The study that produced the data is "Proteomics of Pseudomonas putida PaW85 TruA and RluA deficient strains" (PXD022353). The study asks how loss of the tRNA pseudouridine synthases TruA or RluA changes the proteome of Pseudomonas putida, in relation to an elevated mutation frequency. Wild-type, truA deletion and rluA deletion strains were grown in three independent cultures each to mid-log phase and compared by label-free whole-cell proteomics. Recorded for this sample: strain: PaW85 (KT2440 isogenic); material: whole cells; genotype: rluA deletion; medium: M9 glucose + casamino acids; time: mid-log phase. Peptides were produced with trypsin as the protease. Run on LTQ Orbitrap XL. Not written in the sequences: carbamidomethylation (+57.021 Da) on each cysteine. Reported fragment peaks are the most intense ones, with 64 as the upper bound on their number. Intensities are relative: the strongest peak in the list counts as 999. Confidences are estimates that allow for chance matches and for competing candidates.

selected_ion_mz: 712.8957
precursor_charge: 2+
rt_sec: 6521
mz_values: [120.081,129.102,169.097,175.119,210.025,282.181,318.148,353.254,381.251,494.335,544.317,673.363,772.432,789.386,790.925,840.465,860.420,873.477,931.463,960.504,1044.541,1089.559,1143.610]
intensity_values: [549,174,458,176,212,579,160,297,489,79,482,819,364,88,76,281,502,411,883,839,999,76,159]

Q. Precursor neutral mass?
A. 1423.777 Da = 2 × (m/z − 1.00728).

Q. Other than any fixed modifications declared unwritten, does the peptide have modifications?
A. No modification to report.

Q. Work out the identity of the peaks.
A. 175.119 is y1; 789.386 is y8; 860.420 is y9; 931.463 is y10; 1044.541 is y11; 1143.610 is y12; 169.097 is b2; 282.181 is b3; 381.251 is b4; 494.335 is b5; 353.254 is a4

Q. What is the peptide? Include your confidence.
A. APLVIAADGANSAVR
Conf.: confident, 99%
Likely also present: FSTESTVEGLQAR (2+, m/z 712.85): 544.317 is y5; 673.363 is y6; 772.432 is y7; 873.477 is y8; 960.504 is y9